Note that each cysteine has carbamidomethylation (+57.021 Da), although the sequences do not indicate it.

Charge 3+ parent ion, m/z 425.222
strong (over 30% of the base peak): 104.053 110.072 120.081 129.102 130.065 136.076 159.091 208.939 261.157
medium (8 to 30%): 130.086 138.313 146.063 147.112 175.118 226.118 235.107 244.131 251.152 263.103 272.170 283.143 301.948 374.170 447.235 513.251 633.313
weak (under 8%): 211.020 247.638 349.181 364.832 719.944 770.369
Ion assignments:
mz,ion
110.072,imm H
120.081,imm F
129.102,y1-H2O
130.086,y1-NH3
147.112,y1
159.091,imm W
226.118,b2-H2O
235.107,internal DF-CO
244.131,b2
251.152,internal LH
261.157,y2
263.103,internal DF
374.170,b3-NH3
447.235,y3
633.313,y4
770.369,y5
Top hit: KDFLHWWNK
Certainty: secure, 99%
Elemental formula: C63H84N16O13
Calculated monoisotopic mass: 1272.6404 Da
Bonds covered: 6 of 8
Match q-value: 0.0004
Protein: NADH dehydrogenase [ubiquinone] iron-sulfur protein 7, mitochondrial (At5g11770, Q42577)
Location: 210-218
Residues the ladder does not order: K1-D2, F3-L4

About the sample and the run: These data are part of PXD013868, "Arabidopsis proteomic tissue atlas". Species of origin: Arabidopsis thaliana. Experimental condition: strain: Columbia-0; genotype: wild type. Cleaved with trypsin. Fragmentation: HCD; instrument: Q Exactive HF.